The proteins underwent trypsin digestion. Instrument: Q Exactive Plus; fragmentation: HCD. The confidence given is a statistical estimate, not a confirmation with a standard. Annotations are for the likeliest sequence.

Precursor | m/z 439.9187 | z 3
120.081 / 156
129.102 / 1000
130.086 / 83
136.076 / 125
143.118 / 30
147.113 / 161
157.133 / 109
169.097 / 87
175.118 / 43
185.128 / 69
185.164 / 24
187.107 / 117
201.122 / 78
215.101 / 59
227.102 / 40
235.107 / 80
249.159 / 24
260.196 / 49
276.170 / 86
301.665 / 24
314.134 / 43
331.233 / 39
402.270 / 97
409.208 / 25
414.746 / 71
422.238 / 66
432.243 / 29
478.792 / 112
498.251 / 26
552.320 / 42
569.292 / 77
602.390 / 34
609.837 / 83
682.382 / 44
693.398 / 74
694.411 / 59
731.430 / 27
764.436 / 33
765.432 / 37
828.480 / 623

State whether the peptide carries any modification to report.
No modifications to list.

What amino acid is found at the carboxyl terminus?
Lysine, symbol K.

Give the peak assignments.
120.08 -> immonium F, 129.10 -> y1-H2O, 130.09 -> y1-NH3, 147.11 -> y1, 157.13 -> IA-CO internal, 185.13 -> IA internal, 187.11 -> a2, 201.12 -> SI internal, 215.10 -> b2, 227.10 -> PE internal, 260.20 -> y2, 276.17 -> FK internal, 314.13 -> PES internal, 331.23 -> y3, 402.27 -> y4, 414.75 -> y8 2+, 478.79 -> y9 2+, 498.25 -> PESIA internal, 552.32 -> y10 2+, 569.29 -> PESIAA internal, 602.39 -> y6, 609.84 -> y11 2+, 731.43 -> y7, 828.48 -> y8

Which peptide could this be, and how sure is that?
VDFKPESIAALK
How sure: 99%